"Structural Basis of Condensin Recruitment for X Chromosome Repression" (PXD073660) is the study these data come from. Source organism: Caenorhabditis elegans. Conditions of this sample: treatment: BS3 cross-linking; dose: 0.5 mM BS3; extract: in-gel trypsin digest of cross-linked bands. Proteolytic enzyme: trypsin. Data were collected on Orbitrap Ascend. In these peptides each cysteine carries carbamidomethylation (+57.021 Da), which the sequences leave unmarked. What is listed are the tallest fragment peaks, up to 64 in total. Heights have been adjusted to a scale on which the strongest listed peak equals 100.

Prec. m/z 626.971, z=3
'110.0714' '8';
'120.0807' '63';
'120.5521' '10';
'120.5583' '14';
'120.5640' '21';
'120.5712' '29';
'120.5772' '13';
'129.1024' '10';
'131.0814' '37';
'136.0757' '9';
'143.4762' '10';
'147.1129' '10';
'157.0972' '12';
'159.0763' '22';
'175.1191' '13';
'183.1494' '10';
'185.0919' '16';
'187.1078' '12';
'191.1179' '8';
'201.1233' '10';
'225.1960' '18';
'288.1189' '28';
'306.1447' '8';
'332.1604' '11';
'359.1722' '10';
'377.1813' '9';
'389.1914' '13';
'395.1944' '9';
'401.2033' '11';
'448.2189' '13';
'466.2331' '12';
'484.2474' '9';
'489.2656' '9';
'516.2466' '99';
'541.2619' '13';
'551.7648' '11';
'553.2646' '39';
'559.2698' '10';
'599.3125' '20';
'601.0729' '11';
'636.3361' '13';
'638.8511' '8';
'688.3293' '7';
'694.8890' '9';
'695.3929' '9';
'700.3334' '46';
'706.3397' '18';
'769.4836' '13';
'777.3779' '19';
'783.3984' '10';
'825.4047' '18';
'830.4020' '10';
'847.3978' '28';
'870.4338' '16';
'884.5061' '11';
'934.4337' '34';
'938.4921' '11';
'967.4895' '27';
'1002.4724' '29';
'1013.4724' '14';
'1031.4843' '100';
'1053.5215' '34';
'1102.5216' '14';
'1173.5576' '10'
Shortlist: {"SAEISAFAAPSFFSAM[Oxidation]TK": "99%"}
PTMs: oxidation on M16; Explained intensity: 69%; Protein: Condensin complex subunit 1 (dpy-28, Q9U2M1); Protein positions: 1156-1173; Taxon: Caenorhabditis elegans
Labelled peaks:
y1 +K: 147.11
y3 +M[Oxidation]T: 395.19
y4 +A: 466.23
y5 +S: 553.26
y6 +F: 700.33
y7 +F: 847.40
y8 +S: 934.43
y9 +P: 1031.48
y9(2+): 516.25
y10 +A: 1102.52
y10(2+): 551.76
y11 +A: 1173.56
b2 +SA: 159.08
b3 +E: 288.12
b4 +I: 401.20
b6 +SA: 559.27
b7 +F: 706.34
b8 +A: 777.38
y1-18: 129.10
y3-18: 377.18
y4-18: 448.22
y5-64: 489.27
y6-64: 636.34
y7-64: 783.40
y8-64: 870.43
y9-64: 967.49
y9-18: 1013.47
y9-64(2+): 484.25
b6-18: 541.26
b7-18: 688.33
b9-18: 830.40
a2: 131.08
internal PS-28: 157.10
internal PS: 185.09
internal IS: 201.12
internal SAF: 306.14
internal PSF: 332.16
imm. F: 120.08